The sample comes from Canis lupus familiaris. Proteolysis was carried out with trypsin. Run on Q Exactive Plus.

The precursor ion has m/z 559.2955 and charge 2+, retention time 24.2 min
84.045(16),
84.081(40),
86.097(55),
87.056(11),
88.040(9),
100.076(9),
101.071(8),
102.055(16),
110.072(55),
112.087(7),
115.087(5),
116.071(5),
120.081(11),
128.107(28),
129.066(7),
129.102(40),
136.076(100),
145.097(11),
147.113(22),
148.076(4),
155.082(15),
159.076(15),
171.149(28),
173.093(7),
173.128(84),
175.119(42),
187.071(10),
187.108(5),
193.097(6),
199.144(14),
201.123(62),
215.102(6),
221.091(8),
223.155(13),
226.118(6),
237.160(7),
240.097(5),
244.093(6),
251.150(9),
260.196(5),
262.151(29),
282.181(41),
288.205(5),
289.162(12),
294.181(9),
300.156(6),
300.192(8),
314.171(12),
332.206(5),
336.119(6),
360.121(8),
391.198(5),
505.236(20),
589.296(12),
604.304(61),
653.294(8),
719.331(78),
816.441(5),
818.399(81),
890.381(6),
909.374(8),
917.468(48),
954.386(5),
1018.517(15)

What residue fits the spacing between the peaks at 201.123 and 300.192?
The difference is 99.069, which corresponds to valine (V), residue mass 99.068.

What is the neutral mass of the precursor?
1116.576 Da, found by subtracting 1.00728 from the m/z and multiplying the difference by 2.

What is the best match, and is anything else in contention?
VTVVDVNESR
Certainty: 99%

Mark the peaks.
173.13	a(2)
818.40	y(7)
719.33	y(6)
201.12	b(2)
604.30	y(5)
917.47	y(8)
175.12	y(1)
282.18	b(3)-H2O
262.15	y(2)
171.15	internal VV-CO
505.24	y(4)
84.05	imm E-H2O
102.06	imm E
1018.52	y(9)
199.14	internal VV
314.17	internal VVD
87.06	imm N
88.04	imm D
300.19	b(3)
112.09	imm R-NH3
244.09	internal NE
215.10	internal VD
187.11	internal VD-CO
391.20	y(3)

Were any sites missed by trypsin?
Missed sites: 0.

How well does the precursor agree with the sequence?
Using the theoretical m/z of 559.2960, one obtains an error of -0.9 ppm.